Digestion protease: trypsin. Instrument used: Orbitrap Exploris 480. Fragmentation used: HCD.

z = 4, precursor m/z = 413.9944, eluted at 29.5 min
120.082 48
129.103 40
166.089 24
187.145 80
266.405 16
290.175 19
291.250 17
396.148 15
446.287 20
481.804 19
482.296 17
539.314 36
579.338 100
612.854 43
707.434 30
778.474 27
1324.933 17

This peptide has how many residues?
Residue count: 15.

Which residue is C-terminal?
Arginine (R).

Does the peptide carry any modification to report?
Modifications to report: none.

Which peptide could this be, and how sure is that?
{"LTTIFDALAKPHGLR": "99%"}

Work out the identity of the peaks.
482.296: y4
579.338: y5
290.175: y5++
707.434: y6
778.474: y7
446.287: y8++
481.804: y9++
539.314: y10++
612.854: y11++
187.145: a2
120.082: Imm-F

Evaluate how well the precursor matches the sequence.
The m/z calculates to 413.9925, so the error is +4.5 ppm.

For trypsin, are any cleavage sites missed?
No missed sites.

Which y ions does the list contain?
y4, y5, y6, y7, y8, y9, y10 and y11.